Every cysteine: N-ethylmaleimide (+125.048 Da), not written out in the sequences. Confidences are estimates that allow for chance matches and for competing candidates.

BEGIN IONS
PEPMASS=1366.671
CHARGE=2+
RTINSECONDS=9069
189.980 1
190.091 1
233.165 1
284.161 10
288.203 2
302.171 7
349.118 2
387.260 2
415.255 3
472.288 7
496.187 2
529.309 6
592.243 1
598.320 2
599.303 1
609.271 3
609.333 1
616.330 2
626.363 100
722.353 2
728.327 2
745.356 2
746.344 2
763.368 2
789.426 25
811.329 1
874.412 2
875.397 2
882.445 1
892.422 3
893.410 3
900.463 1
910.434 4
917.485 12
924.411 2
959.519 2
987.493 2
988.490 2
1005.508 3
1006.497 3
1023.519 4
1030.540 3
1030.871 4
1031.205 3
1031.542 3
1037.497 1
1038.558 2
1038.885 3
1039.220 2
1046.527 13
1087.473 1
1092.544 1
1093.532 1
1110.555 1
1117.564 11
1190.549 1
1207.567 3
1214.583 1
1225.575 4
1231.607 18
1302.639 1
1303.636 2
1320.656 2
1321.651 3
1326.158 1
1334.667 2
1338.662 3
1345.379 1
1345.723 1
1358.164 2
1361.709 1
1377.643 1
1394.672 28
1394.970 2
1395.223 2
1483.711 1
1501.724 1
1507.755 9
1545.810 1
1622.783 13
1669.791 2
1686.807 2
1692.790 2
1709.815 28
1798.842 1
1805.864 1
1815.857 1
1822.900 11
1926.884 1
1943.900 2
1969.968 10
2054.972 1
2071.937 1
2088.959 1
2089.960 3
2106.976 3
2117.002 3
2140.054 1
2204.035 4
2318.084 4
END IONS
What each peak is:
284.161	b3-H2O
288.203	y2
302.171	b3
349.118	internal-NSM(ox)
387.260	a4
415.255	b4
472.288	y4
496.187	internal-NSM(ox)F
529.309	y5
598.320	b6-H2O
599.303	b6-NH3
609.333	y6-NH3
616.330	b6
626.363	y6
745.356	b7-H2O
746.344	b7-NH3
763.368	b7
789.426	y7
882.445	a8
892.422	b8-H2O
893.410	b8-NH3
900.463	y8-NH3
910.434	b8
917.485	y8
959.519	b9-CH4SO
1005.508	b9-H2O
1006.497	b9-NH3
1023.519	b9
1046.527	y9
1092.544	b10-H2O
1093.532	b10-NH3
1110.555	b10
1117.564	y10
1207.567	b11-H2O
1214.583	y11-NH3
1225.575	b11
1231.607	y11
1320.656	b12-H2O
1321.651	b12-H2O isotope
1334.667	prec-CH4SO++
1338.662	b12
1358.164	prec-NH3++
1377.643	y12-NH3
1394.672	y12
1483.711	b13-H2O
1501.724	b13
1507.755	y13
1622.783	y14
1669.791	b15-NH3
1686.807	b15
1692.790	y15-NH3
1709.815	y15
1805.864	y16-NH3
1815.857	b16
1822.900	y16
1926.884	b17-NH3
1943.900	b17
1969.968	y17
2088.959	b18-H2O
2089.960	b18-NH3
2106.976	b18
2117.002	y18
2204.035	b19
2318.084	y20
Potential peptides:
  STLINSM(ox)FLSDIYNAEQYPGPSLR, probability 0.99
Modifications: oxidation on M7 | Molecular formula: C121H186N30O40S | Cleavages seen: 18 of 23 | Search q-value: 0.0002 | Protein: Protein peanut (pnut, P40797) | Neutral mass: 2731.327 Da | Residues whose order the peaks leave open: S1-L3, N5-S6, P21-S22, L23-R24

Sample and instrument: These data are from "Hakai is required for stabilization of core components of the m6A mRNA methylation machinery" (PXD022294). The sample was sourced from Drosophila melanogaster. The enzyme used for digestion was trypsin. Mass spectrometer Q Exactive Plus, fragmentation HCD.